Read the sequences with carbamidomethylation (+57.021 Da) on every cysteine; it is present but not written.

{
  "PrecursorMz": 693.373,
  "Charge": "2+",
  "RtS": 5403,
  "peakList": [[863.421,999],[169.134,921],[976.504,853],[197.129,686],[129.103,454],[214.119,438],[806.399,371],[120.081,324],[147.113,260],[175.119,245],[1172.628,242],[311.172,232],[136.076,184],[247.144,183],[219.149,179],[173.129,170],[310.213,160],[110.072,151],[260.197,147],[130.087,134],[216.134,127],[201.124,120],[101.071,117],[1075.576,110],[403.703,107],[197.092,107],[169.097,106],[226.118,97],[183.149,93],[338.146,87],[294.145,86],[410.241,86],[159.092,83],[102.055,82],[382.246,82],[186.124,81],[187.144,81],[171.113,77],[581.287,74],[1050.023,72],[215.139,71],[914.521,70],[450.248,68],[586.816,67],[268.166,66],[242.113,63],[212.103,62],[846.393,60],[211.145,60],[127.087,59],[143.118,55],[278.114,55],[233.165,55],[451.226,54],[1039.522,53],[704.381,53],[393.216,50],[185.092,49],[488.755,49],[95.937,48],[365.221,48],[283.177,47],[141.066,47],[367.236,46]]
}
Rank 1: VNPVLGPQMFQR, probability 99%
Theoretical neutral mass: 1384.7285 Da
Matched intensity: 67%
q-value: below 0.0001
Annotation:
y1: 175.119
y3: 450.248
y4: 581.287
y6: 806.399
y6 2+: 403.703
y7: 863.421
y8: 976.504
y8 2+: 488.755
y9: 1075.576
y10: 1172.628
y10 2+: 586.816
b2: 214.119
b3: 311.172
b4: 410.241
y7-NH3: 846.393
b2-NH3: 197.092
b3-NH3: 294.145
b4-NH3: 393.216
a2: 186.124
a3: 283.177
a4: 382.246
LG-CO internal: 143.118
PV-CO internal: 169.134
LG internal: 171.113
PV internal: 197.129
NP internal: 212.103
PQ internal: 226.118
LGP internal: 268.166
PVL internal: 310.213
PVLG internal: 367.236
imm Q: 101.071
imm F: 120.081

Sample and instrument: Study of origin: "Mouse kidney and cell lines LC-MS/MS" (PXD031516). In terms of species, the sample is from Mus musculus. Recorded for this sample: genotype: wild type. The proteins underwent trypsin digestion. Fragmentation used: HCD.